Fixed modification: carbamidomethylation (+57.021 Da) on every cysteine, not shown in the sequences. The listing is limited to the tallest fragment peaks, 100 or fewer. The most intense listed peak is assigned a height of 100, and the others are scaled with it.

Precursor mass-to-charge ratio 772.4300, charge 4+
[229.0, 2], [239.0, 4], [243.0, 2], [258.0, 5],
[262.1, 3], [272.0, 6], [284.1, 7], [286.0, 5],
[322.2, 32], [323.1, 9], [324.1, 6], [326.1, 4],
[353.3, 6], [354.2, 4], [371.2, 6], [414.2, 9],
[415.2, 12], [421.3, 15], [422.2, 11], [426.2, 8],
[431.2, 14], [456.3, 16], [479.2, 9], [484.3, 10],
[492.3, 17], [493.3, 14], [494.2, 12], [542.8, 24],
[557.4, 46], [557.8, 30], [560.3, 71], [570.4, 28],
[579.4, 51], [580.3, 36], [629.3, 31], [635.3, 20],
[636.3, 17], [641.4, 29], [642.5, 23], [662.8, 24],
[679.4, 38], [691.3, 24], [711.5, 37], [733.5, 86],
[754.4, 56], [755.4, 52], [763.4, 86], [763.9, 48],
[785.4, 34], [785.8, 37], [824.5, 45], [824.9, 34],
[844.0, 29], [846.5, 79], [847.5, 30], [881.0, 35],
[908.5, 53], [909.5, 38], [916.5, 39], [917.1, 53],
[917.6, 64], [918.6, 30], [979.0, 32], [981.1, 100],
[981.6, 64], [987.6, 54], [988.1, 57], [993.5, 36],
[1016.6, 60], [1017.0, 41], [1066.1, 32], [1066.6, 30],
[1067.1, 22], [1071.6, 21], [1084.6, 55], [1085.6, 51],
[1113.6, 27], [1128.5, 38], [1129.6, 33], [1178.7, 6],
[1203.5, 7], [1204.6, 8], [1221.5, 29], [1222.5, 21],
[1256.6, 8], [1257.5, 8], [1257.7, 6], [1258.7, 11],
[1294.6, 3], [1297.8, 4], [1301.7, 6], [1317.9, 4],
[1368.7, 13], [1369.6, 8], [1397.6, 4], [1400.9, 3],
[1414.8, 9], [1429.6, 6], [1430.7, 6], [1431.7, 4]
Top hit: KVPLISGFIEPDVFAMAGTPVAIYNPVLK, probability 90%
Modified residues: none
Chemical formula: C147H232N32O38S
Theoretical neutral mass: 3085.6926 Da
Mass error: -0.6 ppm
Share of listed intensity explained: 28%
Cleavages seen: 10 of 28
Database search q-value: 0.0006
Neutral mass: 3085.691 Da
Fragment assignments: 456.3 y4; 570.4 y5; 733.5 y6; 846.5 y7; 917.6 y8; 1016.6 y9; 1113.6 y10; 557.4 y10^2+; 1430.7 y27^2+; 1084.6 b10; 542.8 b10^2+; 908.5 b17^2+; 987.6 b19^2+; 421.3 b4-NH3; 824.5 b8-H2O; 1066.6 y20^2+ or b10-H2O; 847.5 y7 isotope; 918.6 y8 isotope

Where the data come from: Sample origin: Acidithiobacillus caldus. The sample was digested using trypsin. Spectra from LTQ Orbitrap Elite. The fragment scans are low resolution (about ±0.5 m/z).